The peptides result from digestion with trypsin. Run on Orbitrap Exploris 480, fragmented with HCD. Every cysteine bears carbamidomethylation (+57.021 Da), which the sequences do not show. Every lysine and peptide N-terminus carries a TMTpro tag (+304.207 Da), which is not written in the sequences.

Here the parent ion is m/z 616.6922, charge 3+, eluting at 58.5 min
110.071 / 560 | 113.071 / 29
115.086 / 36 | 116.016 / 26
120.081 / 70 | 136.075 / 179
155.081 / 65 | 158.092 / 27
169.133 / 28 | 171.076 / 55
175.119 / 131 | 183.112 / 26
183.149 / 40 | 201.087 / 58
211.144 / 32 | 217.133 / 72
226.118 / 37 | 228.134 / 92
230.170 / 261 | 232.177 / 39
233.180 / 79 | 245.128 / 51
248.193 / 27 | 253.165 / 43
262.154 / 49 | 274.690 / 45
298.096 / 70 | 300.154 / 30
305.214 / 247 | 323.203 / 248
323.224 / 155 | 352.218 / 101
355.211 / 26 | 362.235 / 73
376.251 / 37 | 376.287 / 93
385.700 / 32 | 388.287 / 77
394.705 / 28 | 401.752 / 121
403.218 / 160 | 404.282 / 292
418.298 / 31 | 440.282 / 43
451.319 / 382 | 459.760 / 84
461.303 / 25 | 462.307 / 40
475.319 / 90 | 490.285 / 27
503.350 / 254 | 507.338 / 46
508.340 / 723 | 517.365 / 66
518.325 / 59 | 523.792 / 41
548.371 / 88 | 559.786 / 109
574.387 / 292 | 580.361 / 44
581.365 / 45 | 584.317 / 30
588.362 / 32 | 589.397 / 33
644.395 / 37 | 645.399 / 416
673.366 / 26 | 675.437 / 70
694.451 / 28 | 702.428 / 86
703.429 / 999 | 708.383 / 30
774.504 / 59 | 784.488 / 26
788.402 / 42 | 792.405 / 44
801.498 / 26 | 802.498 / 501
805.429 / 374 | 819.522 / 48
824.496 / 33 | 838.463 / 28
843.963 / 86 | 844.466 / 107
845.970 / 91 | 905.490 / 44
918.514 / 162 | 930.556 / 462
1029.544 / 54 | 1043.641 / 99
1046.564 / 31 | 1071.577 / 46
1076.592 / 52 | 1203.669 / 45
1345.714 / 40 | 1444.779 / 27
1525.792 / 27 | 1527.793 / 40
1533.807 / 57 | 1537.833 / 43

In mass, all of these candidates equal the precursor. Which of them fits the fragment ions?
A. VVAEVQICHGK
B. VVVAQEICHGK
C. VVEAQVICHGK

Candidate A. Matched b and y ions: 21 for A, 16 for B and 17 for C.

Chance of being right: 99%
Fragment assignments: imm. H at 110.071 | AE internal at 201.087 | VQ internal at 228.134 | CH internal at 298.096 | VAE internal at 300.154 | tag ion at 305.214 | y3++ at 323.203 | a1 at 376.287 | y4-NH3++ at 394.705 | y4++ at 403.218 | b1 at 404.282 | y1 at 451.319 | y5++ at 459.760 | b2 at 503.350 | y2 at 508.340 | y6++ at 523.792 | b3 at 574.387 | y3 at 645.399 | y9++ at 673.366 | a4 at 675.437 | b4 at 703.429 | a5 at 774.504 | b5-H2O at 784.488 | y4-NH3 at 788.402 | b5 at 802.498 | y4 at 805.429 | y5 at 918.514 | b6 at 930.556 | y6-NH3 at 1029.544 | b7 at 1043.641 | y6 at 1046.564 | b8 at 1203.669 | y9 at 1345.714 | y10 at 1444.779